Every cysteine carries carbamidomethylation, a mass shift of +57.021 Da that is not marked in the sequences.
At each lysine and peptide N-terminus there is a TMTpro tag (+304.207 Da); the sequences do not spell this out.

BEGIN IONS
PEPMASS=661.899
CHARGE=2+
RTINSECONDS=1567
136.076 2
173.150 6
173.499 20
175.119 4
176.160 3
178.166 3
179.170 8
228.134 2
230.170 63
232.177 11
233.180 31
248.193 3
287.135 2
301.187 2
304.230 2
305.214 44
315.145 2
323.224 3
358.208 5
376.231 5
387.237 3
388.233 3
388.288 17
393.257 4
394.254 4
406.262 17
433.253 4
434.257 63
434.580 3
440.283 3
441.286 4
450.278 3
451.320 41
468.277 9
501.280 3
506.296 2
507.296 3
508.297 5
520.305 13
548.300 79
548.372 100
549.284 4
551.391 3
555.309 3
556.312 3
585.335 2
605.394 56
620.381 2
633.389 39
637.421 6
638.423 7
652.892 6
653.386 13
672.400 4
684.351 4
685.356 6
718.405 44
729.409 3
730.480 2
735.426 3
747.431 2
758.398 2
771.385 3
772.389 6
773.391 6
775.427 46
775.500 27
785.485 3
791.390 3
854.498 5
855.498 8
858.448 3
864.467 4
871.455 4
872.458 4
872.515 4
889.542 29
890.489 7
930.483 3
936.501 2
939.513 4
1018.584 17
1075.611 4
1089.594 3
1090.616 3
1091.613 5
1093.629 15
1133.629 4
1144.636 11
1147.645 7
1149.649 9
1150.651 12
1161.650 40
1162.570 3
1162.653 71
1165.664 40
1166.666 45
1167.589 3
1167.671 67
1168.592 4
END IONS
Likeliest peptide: ENLGGPK
Match confidence: high
Mods: only the fixed ones | Monoisotopic mass: 1321.7851 Da | Explained intensity: 46% | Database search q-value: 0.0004
Identified fragments:
451.320  y1
548.372  y2
605.394  y3
775.500  y5
889.542  y6
434.257  b1
548.300  b2
718.405  b4
775.427  b5
872.515  y6-NH3
758.398  b5-NH3
406.262  a1
520.305  a2
633.389  a3
747.431  a5
652.892  parent-H2O^2
653.386  parent-NH3^2
228.134  int(NL)
305.214  tag ion

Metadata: Organism(s): Rattus norvegicus. The sample: material: whole brain. Proteolysis was carried out with trypsin. Tandem mass spectra were obtained on Orbitrap Fusion by means of HCD fragmentation.